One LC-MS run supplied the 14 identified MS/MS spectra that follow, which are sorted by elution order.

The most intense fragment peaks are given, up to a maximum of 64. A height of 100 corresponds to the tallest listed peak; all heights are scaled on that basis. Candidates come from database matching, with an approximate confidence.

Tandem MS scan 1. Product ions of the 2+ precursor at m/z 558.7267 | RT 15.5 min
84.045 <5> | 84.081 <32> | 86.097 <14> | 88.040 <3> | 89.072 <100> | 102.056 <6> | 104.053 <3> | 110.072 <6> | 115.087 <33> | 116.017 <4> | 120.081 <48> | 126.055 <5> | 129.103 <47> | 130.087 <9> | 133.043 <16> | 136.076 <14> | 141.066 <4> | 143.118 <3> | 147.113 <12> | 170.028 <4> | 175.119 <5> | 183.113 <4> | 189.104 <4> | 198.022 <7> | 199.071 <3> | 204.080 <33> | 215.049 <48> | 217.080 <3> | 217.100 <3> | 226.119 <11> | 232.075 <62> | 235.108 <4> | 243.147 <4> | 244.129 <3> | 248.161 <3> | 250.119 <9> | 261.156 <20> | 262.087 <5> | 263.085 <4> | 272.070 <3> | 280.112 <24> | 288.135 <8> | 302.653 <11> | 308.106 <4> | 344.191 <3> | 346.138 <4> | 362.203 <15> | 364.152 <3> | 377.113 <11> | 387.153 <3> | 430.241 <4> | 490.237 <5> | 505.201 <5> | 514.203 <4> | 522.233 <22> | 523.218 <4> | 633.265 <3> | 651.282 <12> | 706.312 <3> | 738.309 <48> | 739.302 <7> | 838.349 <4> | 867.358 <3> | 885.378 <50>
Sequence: AC[Carbamidomethyl]FSEC[Carbamidomethyl]TNK
Probability correct: 99%
Could also be: n/a
Mass error: +1.1 ppm; Matched intensity: 59%
Explained peaks: 84.045 is E-18 immonium, 84.081 is K-17 immonium, 102.056 is E immonium, 120.081 is F immonium, 129.103 is y1-18, 130.087 is y1-17, 133.043 is C(cam) immonium, 147.113 is y1, 204.080 is a2, 232.075 is b2, 235.108 is internal-FS, 243.147 is y2-18, 244.129 is y2-17, 261.156 is y2, 262.087 is internal-C[Carbamidomethyl]T, 280.112 is internal-C[Carbamidomethyl]F-28, 308.106 is internal-C[Carbamidomethyl]F, 344.191 is y3-18, 346.138 is internal-FSE-18, 362.203 is y3, 364.152 is internal-FSE, 377.113 is internal-SEC[Carbamidomethyl], 514.203 is y8-18(2+), 522.233 is y4, 633.265 is y5-18, 651.282 is y5, 738.309 is y6, 867.358 is y7-18, 885.378 is y7

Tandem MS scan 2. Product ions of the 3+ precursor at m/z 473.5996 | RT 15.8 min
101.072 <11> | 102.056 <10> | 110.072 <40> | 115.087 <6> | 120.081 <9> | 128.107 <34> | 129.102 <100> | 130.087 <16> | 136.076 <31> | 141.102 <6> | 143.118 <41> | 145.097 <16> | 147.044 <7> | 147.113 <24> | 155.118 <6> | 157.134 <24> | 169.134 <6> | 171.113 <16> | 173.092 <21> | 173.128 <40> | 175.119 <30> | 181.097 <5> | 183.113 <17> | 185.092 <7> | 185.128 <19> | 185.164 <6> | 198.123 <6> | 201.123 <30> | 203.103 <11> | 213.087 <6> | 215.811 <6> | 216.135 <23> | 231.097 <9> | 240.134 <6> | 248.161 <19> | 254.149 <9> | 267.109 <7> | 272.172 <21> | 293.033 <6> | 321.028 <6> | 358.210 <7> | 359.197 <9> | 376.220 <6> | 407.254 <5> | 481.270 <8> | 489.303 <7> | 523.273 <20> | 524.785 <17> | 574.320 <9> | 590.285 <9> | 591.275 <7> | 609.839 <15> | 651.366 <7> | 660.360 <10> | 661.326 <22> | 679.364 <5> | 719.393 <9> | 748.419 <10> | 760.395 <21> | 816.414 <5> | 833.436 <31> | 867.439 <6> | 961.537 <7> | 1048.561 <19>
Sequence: VTAVSKNETLQTK
Probability correct: 99%
Could also be: n/a
Mass error: -0.5 ppm; Matched intensity: 43%
Explained peaks: 101.072 is Q immonium, 102.056 is E immonium, 129.102 is y1-18, 130.087 is y1-17, 147.113 is y1, 173.128 is a2, 183.113 is b2-18, 201.123 is b2, 248.161 is y2, 254.149 is b3-18, 358.210 is y3-18, 376.220 is y3, 481.270 is y8(2+), 489.303 is y4, 524.785 is y9(2+), 574.320 is y10(2+), 609.839 is y11(2+), 660.360 is y12(2+), 719.393 is y6, 816.414 is y7-17, 833.436 is y7, 961.537 is y8, 1048.561 is y9

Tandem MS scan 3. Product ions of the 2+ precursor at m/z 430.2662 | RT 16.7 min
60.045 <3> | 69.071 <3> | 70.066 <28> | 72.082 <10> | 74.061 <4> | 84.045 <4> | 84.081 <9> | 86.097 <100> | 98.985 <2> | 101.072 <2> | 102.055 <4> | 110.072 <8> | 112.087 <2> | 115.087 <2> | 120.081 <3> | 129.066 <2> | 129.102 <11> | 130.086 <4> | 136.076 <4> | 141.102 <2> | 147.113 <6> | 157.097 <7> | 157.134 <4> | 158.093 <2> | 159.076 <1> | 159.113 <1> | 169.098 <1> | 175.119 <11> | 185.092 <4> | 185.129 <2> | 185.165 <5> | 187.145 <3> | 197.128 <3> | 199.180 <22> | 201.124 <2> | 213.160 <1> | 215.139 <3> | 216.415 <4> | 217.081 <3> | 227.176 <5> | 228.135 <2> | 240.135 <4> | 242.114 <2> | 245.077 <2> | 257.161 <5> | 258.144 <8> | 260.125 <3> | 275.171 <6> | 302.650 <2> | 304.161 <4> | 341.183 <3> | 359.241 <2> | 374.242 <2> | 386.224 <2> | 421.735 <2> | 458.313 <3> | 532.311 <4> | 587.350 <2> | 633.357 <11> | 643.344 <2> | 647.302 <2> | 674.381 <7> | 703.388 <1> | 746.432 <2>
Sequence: ILTGTVQK
Probability correct: 99%
Could also be: n/a
Mass error: +0.4 ppm; Matched intensity: 61%
Explained peaks: 72.082 is V immonium, 74.061 is T immonium, 84.045 is Q-17 immonium, 84.081 is K-17 immonium, 86.097 is L/I immonium, 101.072 is Q immonium, 129.102 is y1-18, 130.086 is y1-17, 147.113 is y1, 159.076 is internal-TG, 187.145 is internal-LT-28, 197.128 is internal-LT-18, 199.180 is a2, 201.124 is internal-TV, 215.139 is internal-LT, 227.176 is b2, 228.135 is internal-VQ, 242.114 is internal-TGT-18, 257.161 is y2-18, 258.144 is y2-17, 260.125 is internal-TGT, 275.171 is y2, 374.242 is y3, 532.311 is y5, 633.357 is y6

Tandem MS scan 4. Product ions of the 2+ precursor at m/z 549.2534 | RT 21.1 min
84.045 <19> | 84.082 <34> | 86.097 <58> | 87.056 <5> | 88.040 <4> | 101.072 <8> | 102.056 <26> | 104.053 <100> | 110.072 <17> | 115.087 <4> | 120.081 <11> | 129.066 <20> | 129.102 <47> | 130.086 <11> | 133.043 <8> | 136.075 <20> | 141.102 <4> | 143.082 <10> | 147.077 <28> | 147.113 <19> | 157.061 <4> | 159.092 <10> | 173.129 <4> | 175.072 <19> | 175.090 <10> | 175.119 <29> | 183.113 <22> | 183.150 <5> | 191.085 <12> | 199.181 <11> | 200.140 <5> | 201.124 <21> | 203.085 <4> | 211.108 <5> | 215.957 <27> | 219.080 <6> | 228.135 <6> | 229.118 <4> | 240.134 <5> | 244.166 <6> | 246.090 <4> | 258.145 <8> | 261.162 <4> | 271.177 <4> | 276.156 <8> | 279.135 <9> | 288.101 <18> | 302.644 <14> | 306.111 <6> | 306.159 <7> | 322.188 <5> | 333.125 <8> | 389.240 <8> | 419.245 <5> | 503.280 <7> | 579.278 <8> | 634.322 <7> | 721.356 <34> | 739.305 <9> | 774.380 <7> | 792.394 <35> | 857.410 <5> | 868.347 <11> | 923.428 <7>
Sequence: SSMASMNLEK
Probability correct: 99%
Could also be: n/a
Mass error: +2.7 ppm; Matched intensity: 63%
Explained peaks: 84.045 is E-18 immonium, 84.082 is K-17 immonium, 86.097 is L/I immonium, 87.056 is N immonium, 102.056 is E immonium, 104.053 is M immonium, 129.102 is y1-18, 130.086 is y1-17, 147.077 is a2, 147.113 is y1, 157.061 is b2-18, 175.072 is b2, 175.090 is internal-MA-28, 191.085 is internal-SM-28, 200.140 is internal-NL-28, 203.085 is internal-MA, 219.080 is internal-SM, 228.135 is internal-NL, 246.090 is internal-MN, 258.145 is y2-18, 276.156 is y2, 288.101 is b3-18, 306.111 is b3, 333.125 is internal-SMN, 389.240 is y3, 503.280 is y4, 634.322 is y5, 721.356 is y6, 774.380 is y7-18, 792.394 is y7, 923.428 is y8

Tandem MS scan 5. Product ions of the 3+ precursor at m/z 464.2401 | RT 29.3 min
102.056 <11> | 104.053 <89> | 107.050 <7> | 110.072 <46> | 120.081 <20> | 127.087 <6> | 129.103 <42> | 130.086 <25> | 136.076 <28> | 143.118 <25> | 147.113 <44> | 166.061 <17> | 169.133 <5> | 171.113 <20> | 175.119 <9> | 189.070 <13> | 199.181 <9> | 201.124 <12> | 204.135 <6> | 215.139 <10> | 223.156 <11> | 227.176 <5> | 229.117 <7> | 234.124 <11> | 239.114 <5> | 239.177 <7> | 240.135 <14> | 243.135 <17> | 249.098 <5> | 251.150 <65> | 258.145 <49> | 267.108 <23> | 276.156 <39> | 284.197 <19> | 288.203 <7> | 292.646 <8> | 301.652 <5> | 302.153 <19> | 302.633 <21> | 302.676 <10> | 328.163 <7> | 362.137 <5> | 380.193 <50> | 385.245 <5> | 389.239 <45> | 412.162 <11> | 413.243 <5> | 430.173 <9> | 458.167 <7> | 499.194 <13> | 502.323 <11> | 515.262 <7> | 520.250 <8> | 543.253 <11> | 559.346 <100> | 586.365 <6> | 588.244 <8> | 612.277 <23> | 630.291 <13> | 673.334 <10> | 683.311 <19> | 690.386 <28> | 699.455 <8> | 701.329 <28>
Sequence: IHEYSAMGLLEK
Probability correct: 99%
Could also be: n/a
Mass error: +1.6 ppm; Matched intensity: 80%
Explained peaks: 102.056 is E immonium, 104.053 is M immonium, 110.072 is H immonium, 129.103 is y1-18, 130.086 is y1-17, 136.076 is Y immonium, 143.118 is internal-GL-28, 147.113 is y1, 171.113 is internal-GL, 189.070 is internal-MG, 199.181 is internal-LL-28, 215.139 is internal-LE-28, 223.156 is a2, 227.176 is internal-LL, 239.114 is internal-HE-28, 243.135 is internal-LE, 249.098 is internal-HE-18, 251.150 is b2, 258.145 is y2-18, 267.108 is internal-HE, 276.156 is y2, 284.197 is internal-GLL, 302.153 is internal-MGL, 380.193 is b3, 389.239 is y3, 412.162 is internal-HEY-18, 413.243 is internal-GLLE, 430.173 is internal-HEY, 502.323 is y4, 515.262 is a4, 543.253 is b4, 559.346 is y5, 612.277 is b5-18, 630.291 is b5, 673.334 is a6, 683.311 is b6-18, 690.386 is y6, 701.329 is b6

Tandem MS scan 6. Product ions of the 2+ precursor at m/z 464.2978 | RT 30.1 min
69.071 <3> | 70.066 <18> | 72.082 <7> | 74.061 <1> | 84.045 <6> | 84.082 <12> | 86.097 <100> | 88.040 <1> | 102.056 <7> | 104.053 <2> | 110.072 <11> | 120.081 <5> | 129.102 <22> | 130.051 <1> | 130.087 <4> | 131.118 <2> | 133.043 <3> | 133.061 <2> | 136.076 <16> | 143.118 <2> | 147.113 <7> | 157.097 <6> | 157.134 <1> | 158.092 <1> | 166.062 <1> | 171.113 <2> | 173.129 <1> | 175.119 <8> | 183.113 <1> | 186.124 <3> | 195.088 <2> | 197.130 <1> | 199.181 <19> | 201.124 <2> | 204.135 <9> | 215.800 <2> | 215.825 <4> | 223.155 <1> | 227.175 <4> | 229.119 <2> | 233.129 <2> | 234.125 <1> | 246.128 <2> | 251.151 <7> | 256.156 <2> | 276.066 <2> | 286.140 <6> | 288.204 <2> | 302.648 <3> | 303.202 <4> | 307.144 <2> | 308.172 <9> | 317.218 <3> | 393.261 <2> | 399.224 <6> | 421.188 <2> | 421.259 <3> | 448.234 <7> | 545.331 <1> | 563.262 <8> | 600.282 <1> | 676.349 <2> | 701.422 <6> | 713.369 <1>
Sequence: IIGVELVGK
Probability correct: 99%
Could also be: n/a
Mass error: +1.1 ppm; Matched intensity: 61%
Explained peaks: 72.082 is V immonium, 84.045 is E-18 immonium, 84.082 is K-17 immonium, 86.097 is L/I immonium, 102.056 is E immonium, 129.102 is y1-18, 130.087 is y1-17, 143.118 is internal-IG-28, 147.113 is y1, 157.097 is internal-GV, 171.113 is internal-IG, 186.124 is y2-18, 199.181 is a2, 201.124 is internal-VE-28, 204.135 is y2, 227.175 is b2, 229.119 is internal-VE, 286.140 is internal-GVE, 303.202 is y3, 399.224 is internal-IGVE, 545.331 is y5, 701.422 is y7

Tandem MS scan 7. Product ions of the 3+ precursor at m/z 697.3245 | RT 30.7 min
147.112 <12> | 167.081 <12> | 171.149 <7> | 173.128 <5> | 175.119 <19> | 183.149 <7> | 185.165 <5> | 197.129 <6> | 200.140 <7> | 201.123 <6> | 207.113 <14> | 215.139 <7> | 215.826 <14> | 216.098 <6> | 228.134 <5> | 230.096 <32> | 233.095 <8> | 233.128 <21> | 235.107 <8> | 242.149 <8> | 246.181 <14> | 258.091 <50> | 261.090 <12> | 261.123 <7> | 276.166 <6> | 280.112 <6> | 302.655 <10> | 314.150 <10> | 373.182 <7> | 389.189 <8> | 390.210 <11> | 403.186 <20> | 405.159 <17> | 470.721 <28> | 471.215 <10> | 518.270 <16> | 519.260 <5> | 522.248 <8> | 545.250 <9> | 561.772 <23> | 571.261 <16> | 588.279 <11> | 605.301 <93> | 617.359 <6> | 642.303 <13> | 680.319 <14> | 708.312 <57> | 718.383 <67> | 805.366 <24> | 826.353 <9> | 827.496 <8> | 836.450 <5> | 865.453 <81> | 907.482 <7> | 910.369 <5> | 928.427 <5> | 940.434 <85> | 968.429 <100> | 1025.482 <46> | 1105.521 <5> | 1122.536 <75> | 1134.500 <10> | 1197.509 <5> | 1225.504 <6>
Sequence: YAMRGEPYPC[Carbamidomethyl]FLSQNTR
Probability correct: 99%
Could also be: n/a
Mass error: +0.3 ppm; Matched intensity: 76%
Explained peaks: 173.128 is internal-LS-28, 175.119 is y1, 201.123 is internal-LS, 207.113 is a2, 216.098 is internal-SQ, 230.096 is internal-PC[Carbamidomethyl]-28, 233.128 is internal-PY-28, 235.107 is b2, 258.091 is internal-PC[Carbamidomethyl], 261.123 is internal-PY, 276.166 is y2, 373.182 is y3-17, 390.210 is y3, 403.186 is b7(2+), 405.159 is internal-PC[Carbamidomethyl]F, 518.270 is y4, 522.248 is b4, 561.772 is y9(2+), 588.279 is y5-17, 605.301 is y5, 680.319 is a6, 708.312 is b6, 718.383 is y6, 805.366 is b7, 865.453 is y7, 928.427 is y15(2+), 940.434 is a8, 968.429 is b8, 1025.482 is y8, 1122.536 is y9, 1225.504 is b10

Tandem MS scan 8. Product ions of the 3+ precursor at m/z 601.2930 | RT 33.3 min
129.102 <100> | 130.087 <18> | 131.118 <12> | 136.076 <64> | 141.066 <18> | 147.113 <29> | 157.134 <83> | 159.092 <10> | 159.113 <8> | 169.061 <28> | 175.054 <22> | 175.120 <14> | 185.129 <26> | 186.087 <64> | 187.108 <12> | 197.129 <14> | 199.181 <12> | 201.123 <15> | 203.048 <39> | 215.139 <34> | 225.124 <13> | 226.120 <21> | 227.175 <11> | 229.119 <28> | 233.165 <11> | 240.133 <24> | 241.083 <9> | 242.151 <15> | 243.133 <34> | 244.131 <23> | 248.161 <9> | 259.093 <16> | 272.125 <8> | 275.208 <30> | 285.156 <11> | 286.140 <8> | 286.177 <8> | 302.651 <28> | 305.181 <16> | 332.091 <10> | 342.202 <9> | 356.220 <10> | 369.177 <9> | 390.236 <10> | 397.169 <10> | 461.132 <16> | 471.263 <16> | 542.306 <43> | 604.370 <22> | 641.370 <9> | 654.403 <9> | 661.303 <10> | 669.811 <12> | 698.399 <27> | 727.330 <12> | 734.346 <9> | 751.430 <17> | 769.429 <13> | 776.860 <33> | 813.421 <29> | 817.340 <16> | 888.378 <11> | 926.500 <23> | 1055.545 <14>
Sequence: [Acetyl]-C[Carbamidomethyl]EELKDAYFTIDKK
Probability correct: 99%
Could also be: n/a
Mass error: -1.8 ppm; Matched intensity: 31%
Explained peaks: 129.102 is y1-18, 130.087 is y1-17, 136.076 is Y immonium, 147.113 is y1, 175.054 is a1, 187.108 is y3-17(2+), 203.048 is b1, 275.208 is y2, 332.091 is b2, 390.236 is y3, 461.132 is b3, 604.370 is y5, 751.430 is y6, 817.340 is b6, 888.378 is b7

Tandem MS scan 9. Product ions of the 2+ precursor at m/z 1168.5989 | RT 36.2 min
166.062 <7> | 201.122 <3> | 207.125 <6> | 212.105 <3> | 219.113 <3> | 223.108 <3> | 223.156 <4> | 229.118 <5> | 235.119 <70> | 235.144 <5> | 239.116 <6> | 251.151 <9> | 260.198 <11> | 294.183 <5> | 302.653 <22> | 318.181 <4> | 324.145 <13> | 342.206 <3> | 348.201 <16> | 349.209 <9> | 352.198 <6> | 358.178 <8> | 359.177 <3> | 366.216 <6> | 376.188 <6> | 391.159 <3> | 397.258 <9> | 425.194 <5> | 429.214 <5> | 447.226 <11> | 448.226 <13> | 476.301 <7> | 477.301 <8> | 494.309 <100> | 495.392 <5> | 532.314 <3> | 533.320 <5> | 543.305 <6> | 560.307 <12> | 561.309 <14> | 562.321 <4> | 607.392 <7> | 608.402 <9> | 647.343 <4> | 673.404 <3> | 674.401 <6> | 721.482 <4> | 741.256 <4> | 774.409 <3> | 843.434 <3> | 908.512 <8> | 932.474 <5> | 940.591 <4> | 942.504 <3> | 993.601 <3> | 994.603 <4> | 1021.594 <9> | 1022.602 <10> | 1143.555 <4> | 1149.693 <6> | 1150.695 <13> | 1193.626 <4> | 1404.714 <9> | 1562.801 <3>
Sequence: WHTHIVSAPNPVFNEEALFK
Probability correct: 90%
Could also be: n/a
Mass error: +3.5 ppm; Matched intensity: 9%
Explained peaks: 294.183 is y2, 324.145 is b2, 425.194 is b3, 774.409 is b6, 843.434 is b7-18, 932.474 is b8, 1143.555 is b10, 1193.626 is y10, 1404.714 is y12, 1562.801 is y14

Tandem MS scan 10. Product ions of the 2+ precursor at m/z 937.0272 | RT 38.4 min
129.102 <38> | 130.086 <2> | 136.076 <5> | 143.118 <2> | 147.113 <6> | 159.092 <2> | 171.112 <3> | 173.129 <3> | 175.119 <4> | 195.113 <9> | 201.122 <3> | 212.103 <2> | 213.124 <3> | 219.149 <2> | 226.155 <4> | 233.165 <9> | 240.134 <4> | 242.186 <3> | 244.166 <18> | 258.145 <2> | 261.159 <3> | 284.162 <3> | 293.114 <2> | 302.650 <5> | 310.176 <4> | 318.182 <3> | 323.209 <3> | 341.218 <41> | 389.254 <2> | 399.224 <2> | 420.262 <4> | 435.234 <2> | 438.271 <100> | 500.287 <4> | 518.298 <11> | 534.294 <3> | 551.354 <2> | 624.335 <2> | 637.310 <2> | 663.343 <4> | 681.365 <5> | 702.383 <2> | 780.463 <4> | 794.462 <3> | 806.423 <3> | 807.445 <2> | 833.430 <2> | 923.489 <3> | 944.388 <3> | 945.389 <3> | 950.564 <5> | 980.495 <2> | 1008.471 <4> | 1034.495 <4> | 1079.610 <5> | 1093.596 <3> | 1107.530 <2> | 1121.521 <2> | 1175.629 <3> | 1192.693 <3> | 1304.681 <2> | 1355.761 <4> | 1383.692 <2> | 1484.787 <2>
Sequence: FLKEYLEGLGATIPPPK
Probability correct: 99%
Could also be: n/a
Mass error: +0.1 ppm; Matched intensity: 80%
Explained peaks: 129.102 is y1-18, 130.086 is y1-17, 136.076 is Y immonium, 143.118 is internal-GL-28, 147.113 is y1, 171.112 is internal-GL, 195.113 is internal-PP, 226.155 is y2-18, 233.165 is a2, 240.134 is internal-KE-18, 242.186 is internal-LK, 244.166 is y2, 258.145 is internal-KE, 261.159 is b2, 293.114 is internal-EY, 323.209 is y3-18, 341.218 is y3, 389.254 is b3, 420.262 is y4-18, 438.271 is y4, 500.287 is b4-18, 518.298 is b4, 534.294 is internal-LKEY, 551.354 is y5, 663.343 is b5-18, 681.365 is b5, 780.463 is y8, 923.489 is b7, 950.564 is y10, 1079.610 is y11, 1093.596 is b9, 1192.693 is y12, 1304.681 is b12-18, 1355.761 is y13, 1484.787 is y14

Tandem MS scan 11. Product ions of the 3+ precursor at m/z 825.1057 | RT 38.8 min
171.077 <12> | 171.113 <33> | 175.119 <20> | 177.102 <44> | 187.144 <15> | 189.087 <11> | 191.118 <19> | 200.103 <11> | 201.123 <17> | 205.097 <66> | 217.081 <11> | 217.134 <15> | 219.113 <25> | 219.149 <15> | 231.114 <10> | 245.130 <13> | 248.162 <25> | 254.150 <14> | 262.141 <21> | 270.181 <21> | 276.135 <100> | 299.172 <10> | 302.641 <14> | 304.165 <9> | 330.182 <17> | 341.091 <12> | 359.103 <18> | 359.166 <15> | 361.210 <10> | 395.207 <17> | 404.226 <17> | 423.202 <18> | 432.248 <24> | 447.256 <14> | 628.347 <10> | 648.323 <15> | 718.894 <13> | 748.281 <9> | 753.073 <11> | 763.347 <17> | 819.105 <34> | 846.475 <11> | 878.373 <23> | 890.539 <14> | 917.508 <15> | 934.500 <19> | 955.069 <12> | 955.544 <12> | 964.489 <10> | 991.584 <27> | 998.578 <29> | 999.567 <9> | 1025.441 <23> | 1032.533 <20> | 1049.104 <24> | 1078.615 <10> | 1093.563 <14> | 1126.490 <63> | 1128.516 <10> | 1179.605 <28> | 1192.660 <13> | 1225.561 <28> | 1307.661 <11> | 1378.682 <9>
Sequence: ESC[Carbamidomethyl]TSEEKIRPLLAALEVAQTK
Probability correct: 90%
Could also be: n/a
Mass error: +2.4 ppm; Matched intensity: 16%
Explained peaks: 189.087 is a2, 217.081 is b2, 248.162 is y2, 359.103 is b3-18, 447.256 is y4, 819.105 is prec-18(3+), 890.539 is y16(2+), 955.069 is y17(2+), 964.489 is b17(2+), 998.578 is y18(2+), 1049.104 is y19(2+)

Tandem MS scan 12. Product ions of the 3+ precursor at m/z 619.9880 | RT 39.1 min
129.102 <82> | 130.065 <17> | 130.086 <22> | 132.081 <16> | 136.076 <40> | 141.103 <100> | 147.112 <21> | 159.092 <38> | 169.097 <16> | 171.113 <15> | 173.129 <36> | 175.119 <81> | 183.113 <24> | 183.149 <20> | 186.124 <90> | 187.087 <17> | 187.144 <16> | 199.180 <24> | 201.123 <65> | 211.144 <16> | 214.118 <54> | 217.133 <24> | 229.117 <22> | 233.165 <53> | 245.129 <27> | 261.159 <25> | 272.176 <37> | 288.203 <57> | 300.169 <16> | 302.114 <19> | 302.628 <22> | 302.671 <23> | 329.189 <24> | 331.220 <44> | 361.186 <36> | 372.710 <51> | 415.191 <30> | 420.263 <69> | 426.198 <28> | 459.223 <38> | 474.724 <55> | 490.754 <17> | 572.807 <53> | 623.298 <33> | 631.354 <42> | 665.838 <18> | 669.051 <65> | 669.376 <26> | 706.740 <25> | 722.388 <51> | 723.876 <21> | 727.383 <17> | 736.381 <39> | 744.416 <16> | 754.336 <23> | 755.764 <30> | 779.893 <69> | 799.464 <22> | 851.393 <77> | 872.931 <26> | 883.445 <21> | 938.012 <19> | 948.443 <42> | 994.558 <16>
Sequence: IWDLADLTADGQLDRR
Probability correct: 99%
Could also be: n/a
Mass error: +2.2 ppm; Matched intensity: 24%
Explained peaks: 159.092 is W immonium, 175.119 is y1, 272.176 is a2, 300.169 is b2, 331.220 is y2, 372.710 is y6(2+), 572.807 is y10(2+), 665.838 is y12(2+), 669.376 is y5-18, 722.388 is y13(2+), 727.383 is y6-17, 744.416 is y6, 779.893 is y14(2+), 872.931 is y15(2+)

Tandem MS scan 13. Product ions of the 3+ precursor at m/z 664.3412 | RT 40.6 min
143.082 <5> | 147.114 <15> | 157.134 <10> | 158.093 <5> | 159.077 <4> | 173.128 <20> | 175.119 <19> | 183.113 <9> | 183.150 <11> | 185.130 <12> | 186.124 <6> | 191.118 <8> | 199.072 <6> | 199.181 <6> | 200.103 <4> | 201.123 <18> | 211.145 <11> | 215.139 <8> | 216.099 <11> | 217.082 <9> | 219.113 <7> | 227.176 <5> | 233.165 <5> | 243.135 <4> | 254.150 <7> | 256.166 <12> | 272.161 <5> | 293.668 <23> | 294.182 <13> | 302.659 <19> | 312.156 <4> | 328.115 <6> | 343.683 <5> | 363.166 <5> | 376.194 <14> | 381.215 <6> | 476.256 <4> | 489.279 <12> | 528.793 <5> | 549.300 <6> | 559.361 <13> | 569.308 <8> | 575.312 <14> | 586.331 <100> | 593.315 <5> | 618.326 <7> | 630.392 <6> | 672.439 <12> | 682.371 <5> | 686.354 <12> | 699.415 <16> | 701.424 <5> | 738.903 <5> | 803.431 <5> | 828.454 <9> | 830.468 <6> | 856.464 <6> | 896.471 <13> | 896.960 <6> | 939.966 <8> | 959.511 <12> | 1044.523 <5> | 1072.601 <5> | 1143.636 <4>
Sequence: AAISQFLSEDTELPLSNR
Probability correct: 99%
Could also be: n/a
Mass error: +0.5 ppm; Matched intensity: 39%
Explained peaks: 143.082 is b2, 158.093 is y1-17, 175.119 is y1, 254.150 is internal-AIS-18, 256.166 is b3, 272.161 is internal-AIS, 293.668 is y5(2+), 363.166 is internal-SQF, 376.194 is y3, 489.279 is y4, 569.308 is y5-17, 586.331 is y5, 618.326 is b6, 699.415 is y6, 828.454 is y7, 1044.523 is y9

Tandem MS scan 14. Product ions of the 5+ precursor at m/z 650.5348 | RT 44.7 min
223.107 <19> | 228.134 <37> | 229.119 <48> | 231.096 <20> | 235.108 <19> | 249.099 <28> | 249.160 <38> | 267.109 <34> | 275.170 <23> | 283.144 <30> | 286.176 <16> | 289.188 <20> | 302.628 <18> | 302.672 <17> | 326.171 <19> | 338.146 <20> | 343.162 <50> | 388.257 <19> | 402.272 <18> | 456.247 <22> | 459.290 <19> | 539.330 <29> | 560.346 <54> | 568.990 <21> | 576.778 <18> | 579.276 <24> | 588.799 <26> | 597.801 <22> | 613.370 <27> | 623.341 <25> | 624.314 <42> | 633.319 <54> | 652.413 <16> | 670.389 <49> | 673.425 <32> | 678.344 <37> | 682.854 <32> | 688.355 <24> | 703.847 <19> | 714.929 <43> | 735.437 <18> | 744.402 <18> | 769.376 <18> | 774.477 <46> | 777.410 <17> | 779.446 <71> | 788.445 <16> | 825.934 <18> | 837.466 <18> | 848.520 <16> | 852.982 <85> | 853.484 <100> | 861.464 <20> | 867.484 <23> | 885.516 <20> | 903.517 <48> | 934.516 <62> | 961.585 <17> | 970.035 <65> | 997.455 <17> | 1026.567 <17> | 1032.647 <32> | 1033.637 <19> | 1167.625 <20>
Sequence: DINLC[Carbamidomethyl]SYTETLAYFESVRPTHVIHLAAK
Probability correct: 90%
Could also be: n/a
Mass error: +1.2 ppm; Matched intensity: 38%
Explained peaks: 229.119 is b2, 286.176 is internal-TLA, 289.188 is y3, 343.162 is b3, 402.272 is y4, 456.247 is b4, 539.330 is y5, 568.990 is y15(3+), 613.370 is y11-17(2+), 623.341 is y16(3+), 652.413 is y6, 714.929 is y13(2+), 779.446 is y14(2+), 852.982 is y15(2+), 853.484 is y15(2+) 13C, 934.516 is y16(2+), 970.035 is y17(2+), 1026.567 is y18(2+)

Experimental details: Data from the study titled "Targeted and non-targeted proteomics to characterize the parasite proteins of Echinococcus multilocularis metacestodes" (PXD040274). The origin of the sample is Echinococcus multilocularis. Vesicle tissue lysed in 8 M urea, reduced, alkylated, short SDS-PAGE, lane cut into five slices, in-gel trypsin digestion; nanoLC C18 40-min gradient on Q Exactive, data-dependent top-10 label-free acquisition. Sample conditions: material: metacestode vesicle tissue; method: nanoLC C18, Q Exactive, data-dependent label-free. Proteins were cut into peptides with trypsin. Fragmentation type: HCD.